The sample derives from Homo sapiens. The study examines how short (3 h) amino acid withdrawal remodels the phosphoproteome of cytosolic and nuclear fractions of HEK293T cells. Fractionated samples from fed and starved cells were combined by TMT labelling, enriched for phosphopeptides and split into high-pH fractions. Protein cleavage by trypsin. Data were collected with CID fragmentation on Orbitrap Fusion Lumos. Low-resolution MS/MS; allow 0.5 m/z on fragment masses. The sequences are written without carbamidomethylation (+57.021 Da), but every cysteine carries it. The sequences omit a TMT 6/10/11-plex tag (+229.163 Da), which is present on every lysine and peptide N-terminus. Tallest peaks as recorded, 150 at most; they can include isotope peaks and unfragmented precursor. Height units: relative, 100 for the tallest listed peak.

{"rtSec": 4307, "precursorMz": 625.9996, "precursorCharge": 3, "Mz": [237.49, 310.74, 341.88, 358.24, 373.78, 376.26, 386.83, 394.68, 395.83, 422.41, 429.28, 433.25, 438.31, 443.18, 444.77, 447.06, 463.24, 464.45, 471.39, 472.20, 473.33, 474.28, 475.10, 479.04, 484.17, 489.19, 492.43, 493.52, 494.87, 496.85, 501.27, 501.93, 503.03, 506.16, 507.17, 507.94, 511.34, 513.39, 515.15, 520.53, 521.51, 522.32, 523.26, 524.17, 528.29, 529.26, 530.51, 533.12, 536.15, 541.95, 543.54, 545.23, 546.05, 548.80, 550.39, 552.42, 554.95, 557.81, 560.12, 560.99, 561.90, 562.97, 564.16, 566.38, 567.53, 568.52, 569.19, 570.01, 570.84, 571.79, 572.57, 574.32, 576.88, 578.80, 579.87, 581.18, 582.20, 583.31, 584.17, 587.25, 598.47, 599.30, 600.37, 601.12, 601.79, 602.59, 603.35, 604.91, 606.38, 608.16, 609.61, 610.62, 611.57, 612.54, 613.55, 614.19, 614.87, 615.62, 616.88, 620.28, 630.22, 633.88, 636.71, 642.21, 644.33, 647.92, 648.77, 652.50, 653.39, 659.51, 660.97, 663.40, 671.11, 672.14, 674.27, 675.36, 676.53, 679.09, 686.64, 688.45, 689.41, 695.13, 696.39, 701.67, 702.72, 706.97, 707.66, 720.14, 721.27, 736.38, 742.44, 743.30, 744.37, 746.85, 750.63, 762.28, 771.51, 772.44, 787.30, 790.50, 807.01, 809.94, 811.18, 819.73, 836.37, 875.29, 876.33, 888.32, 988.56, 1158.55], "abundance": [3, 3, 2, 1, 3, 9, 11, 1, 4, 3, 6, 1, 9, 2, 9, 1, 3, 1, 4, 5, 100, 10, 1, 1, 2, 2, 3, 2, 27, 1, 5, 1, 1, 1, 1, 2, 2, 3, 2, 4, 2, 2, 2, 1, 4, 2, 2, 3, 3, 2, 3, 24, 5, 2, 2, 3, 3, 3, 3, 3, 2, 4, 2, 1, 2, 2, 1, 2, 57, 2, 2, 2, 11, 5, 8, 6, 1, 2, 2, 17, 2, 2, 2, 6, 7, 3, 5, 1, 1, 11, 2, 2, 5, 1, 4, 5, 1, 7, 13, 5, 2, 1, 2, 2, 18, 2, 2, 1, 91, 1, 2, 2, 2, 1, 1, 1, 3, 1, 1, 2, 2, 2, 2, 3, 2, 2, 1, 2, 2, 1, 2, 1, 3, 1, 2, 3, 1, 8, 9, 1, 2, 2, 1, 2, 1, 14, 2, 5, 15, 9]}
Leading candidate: TTNESLLTS(+79.97)FPK
Confidence in the match: fairly high
Mods: phosphorylation on S9
Mass error: -1.4 ppm
Cleavages seen: 6 of 11
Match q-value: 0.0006
Species: Homo sapiens
Order not shown by the fragments: T1-S5, S9-F10
Identified fragments:
473.33: y2
653.39: b10-98^2
494.87: b7^2
545.23: b8^2
988.56: b7
616.88: y9-98^2
474.28: y2 iso1
787.30: y4
376.26: y1
444.77: y5^2
1158.55: b9-98
438.31: b6^2
579.87: b9-98^2
501.27: y6^2
603.35: y3-17
528.29: b3-18
395.83: y5-98^2
762.28: b5
552.42: y8-98^2
744.37: b5-18
557.81: y7^2
689.41: y4-98
529.26: b3-18 iso1